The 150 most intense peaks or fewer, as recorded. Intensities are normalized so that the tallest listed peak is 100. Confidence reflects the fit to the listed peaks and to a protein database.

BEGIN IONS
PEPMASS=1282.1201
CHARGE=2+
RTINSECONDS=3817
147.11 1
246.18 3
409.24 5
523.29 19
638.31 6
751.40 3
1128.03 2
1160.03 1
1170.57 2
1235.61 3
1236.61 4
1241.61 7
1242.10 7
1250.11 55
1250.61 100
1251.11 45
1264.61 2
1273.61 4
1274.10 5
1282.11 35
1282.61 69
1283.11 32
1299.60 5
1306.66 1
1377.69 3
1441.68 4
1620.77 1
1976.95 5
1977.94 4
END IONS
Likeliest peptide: GM[Oxidation]WGPRPTATVEAANEQLDNYVK, 0.90
Modified residues: oxidation on M2; Calculated monoisotopic mass: 2562.2173 Da; Precursor error: +3.3 ppm; Bond coverage: 9 of 22; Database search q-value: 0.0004; Observed mass: 2562.226 Da; Order not shown by the fragments: G1-V11, N15-Q17
What each peak is: precursor-CH4SO++ isotope 1250.61, precursor++ isotope 1282.61, precursor-CH4SO++ 1250.11, precursor-CH4SO++ 2nd isotope 1251.11, precursor++ 1282.11, precursor++ 2nd isotope 1283.11, y4 523.29, y5 638.31, b12 1299.60, y3 409.24, b19-CH4SO 1976.95, b19-CH4SO isotope 1977.94, b14 1441.68, b12-CH4SO isotope 1236.61, y6 751.40, b12-CH4SO 1235.61, y2 246.18, b14-CH4SO 1377.69, b11 1170.57, y11 1264.61, b16-CH4SO 1620.77, y1 147.11, b13-CH4SO 1306.66

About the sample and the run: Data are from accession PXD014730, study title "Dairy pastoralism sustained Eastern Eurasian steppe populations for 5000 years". Sample conditions: organism: Homo sapiens (ancient); material: dental calculus; extract: demineralized, SP3 protein extraction. The digestion used trypsin. Measured on Q Exactive.